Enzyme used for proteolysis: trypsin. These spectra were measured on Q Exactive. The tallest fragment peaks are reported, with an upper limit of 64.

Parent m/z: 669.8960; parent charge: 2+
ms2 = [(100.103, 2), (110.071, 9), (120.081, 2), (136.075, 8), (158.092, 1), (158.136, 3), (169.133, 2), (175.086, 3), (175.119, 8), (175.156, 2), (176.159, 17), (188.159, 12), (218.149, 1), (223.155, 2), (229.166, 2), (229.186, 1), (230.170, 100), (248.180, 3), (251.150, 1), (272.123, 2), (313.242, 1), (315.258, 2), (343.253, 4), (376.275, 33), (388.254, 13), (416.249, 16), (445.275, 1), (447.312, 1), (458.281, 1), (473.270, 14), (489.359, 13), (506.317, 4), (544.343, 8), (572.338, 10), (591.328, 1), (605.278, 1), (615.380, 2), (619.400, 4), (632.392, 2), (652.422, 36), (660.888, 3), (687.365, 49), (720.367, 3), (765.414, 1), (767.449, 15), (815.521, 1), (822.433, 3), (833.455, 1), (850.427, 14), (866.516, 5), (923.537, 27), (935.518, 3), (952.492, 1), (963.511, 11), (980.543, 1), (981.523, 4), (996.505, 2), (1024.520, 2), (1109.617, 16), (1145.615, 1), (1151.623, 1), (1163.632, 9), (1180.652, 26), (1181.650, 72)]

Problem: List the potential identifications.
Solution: (tmt)-WGVDYLK(tmt) 99%

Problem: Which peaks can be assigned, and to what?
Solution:
136.08,immonium Y
230.17,tag ion
272.12,internal GVD
376.28,y1
388.25,a1
416.25,b1
445.28,a2
473.27,b2
489.36,y2
544.34,a3
572.34,b3
652.42,y3
660.89,prec-H2O++
687.37,b4
767.45,y4
822.43,a5
850.43,b5
866.52,y5
923.54,y6
935.52,a6
963.51,b6

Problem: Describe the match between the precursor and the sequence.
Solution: Against the calculated m/z of 669.8947, the error is +1.9 ppm.

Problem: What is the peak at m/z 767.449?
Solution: The ion y4 accounts for m/z 767.449: the last 4 residues (DYLK), charge 1+.

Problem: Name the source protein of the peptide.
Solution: Alpha-galactosidase (NEMVEDRAFT_v1g147994, A7T6L9), residues 7 to 13.

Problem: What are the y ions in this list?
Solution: y1, y2, y3, y4, y5 and y6.